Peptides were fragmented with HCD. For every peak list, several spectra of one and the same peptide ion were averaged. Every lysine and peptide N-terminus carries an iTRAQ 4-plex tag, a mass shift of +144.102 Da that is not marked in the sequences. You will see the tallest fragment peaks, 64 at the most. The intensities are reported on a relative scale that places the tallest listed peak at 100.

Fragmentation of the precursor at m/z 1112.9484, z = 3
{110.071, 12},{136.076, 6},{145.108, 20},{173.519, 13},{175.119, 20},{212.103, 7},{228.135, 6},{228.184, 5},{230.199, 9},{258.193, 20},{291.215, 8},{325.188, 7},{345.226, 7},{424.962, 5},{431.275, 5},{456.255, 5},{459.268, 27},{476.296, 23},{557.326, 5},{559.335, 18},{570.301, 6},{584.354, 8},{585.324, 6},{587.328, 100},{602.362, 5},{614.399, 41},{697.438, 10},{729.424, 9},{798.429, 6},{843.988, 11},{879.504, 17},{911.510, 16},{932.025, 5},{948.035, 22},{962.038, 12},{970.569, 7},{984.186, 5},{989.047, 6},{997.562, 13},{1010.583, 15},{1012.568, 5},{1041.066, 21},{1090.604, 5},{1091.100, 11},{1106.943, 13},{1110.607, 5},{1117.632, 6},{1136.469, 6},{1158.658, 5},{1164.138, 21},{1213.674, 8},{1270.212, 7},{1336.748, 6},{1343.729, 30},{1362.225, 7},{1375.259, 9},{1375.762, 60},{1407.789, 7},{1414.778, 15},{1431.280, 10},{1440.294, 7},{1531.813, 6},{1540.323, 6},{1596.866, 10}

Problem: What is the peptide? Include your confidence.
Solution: LSNQPNLVFVGEHAKAPEFQIDLNIVR
How sure: confident

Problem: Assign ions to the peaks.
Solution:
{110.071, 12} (immonium H),{136.076, 6} (n/a),{145.108, 20} (cleaved tag),{173.519, 13} (n/a),{175.119, 20} (y1),{212.103, 7} (internal PN),{228.135, 6} (internal NL),{228.184, 5} (n/a),{230.199, 9} (a1),{258.193, 20} (b1),{291.215, 8} (n/a),{325.188, 7} (internal PNL),{345.226, 7} (b2),{424.962, 5} (n/a),{431.275, 5} (a3),{456.255, 5} (n/a),{459.268, 27} (b3),{476.296, 23} (n/a),{557.326, 5} (n/a),{559.335, 18} (a4),{570.301, 6} (b4-NH3),{584.354, 8} (n/a),{585.324, 6} (n/a),{587.328, 100} (b4),{602.362, 5} (n/a),{614.399, 41} (y5),{697.438, 10} (n/a),{729.424, 9} (y6),{798.429, 6} (b6),{843.988, 11} (y13 2+),{879.504, 17} (y14 2+),{911.510, 16} (b7),{932.025, 5} (n/a),{948.035, 22} (y15 2+),{962.038, 12} (b15 2+),{970.569, 7} (y8),{984.186, 5} (n/a),{989.047, 6} (b16-NH3 2+),{997.562, 13} (b16 2+),{1010.583, 15} (b8),{1012.568, 5} (y16 2+),{1041.066, 21} (y17 2+),{1090.604, 5} (y18 2+),{1091.100, 11} (y18 2+ isotope),{1106.943, 13} (parent-H2O 3+),{1110.607, 5} (b18 2+),{1117.632, 6} (y9),{1136.469, 6} (n/a),{1158.658, 5} (n/a),{1164.138, 21} (y19 2+),{1213.674, 8} (y20 2+),{1270.212, 7} (y21 2+),{1336.748, 6} (n/a),{1343.729, 30} (y11),{1362.225, 7} (b22 2+),{1375.259, 9} (n/a),{1375.762, 60} (y23 2+),{1407.789, 7} (n/a),{1414.778, 15} (y12),{1431.280, 10} (y24-NH3 2+),{1440.294, 7} (n/a),{1531.813, 6} (y26-NH3 2+),{1540.323, 6} (y26 2+),{1596.866, 10} (n/a)

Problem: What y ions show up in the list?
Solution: y1, y5, y6, y8, y9, y11, y12, y13, y14, y15, y16, y17, y18, y19, y20, y21, y23 and y26.

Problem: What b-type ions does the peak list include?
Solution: b1, b2, b3, b4, b6, b7, b8, b15, b16, b18 and b22.